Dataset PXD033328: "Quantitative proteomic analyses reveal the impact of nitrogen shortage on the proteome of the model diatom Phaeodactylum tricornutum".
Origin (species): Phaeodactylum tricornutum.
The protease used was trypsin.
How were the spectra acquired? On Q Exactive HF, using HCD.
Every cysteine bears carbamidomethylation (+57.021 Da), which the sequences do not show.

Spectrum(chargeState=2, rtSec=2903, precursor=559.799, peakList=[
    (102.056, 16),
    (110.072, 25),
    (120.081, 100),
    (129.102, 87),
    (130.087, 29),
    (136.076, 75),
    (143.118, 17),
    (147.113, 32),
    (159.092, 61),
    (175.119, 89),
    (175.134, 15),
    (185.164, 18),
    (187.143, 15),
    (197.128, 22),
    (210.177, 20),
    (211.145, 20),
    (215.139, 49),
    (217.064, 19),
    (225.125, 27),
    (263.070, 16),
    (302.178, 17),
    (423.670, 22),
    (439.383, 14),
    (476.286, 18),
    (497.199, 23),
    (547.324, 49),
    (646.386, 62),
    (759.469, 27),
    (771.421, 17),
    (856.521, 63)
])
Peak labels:
175.119: y1 +R
476.286: y4 +SLT
547.324: y5 +A
646.386: y6 +V
759.469: y7 +L
856.521: y8 +P
263.070: b2 +M[+15.9949]D
Leading candidate: M[+15.9949]DPLVASLTR
Confidence: confident, 99%
Theoretical neutral mass: 1117.5801 Da | Source protein: Uncharacterized protein (PHATRDRAFT_33952, B7FUB6) | Residues: 84-93 | Taxon: Phaeodactylum tricornutum | Neutral mass: 1117.583 Da